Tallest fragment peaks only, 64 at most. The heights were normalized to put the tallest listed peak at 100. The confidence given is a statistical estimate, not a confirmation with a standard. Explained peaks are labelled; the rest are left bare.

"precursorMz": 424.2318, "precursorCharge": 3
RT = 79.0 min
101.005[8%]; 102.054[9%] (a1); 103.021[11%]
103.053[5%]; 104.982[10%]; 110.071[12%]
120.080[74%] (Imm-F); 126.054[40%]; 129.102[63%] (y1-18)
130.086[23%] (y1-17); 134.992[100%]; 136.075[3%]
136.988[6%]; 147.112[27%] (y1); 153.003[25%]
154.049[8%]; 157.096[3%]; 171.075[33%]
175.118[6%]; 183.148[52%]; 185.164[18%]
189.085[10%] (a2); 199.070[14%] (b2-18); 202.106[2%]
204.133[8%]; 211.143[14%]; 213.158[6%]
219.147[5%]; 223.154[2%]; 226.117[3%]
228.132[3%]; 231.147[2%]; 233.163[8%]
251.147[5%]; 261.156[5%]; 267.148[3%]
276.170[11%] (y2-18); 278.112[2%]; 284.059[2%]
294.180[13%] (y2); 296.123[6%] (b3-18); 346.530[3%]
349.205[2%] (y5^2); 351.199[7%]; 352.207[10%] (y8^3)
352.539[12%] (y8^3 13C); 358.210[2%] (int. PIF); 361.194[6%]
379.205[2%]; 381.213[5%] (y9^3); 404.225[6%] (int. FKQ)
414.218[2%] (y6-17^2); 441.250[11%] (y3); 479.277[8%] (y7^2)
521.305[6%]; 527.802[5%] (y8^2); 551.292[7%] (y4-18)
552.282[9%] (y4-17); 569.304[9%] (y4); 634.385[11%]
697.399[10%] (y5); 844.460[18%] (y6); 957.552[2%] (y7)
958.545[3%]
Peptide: ESPIFKQFFK
Confidence in the match: 99%
Other possibilities: none close
Elemental formula: C63H91N13O15 | Theoretical neutral mass: 1269.6758 Da | Precursor error: -1.7 ppm | Share of listed intensity explained: 45% | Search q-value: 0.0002 | Taxon: Mus musculus | Precursor neutral mass: 1269.674 Da | Residues the ladder does not order: none

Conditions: Species: Mus musculus. Protease used: trypsin. The spectra were recorded on Q Exactive.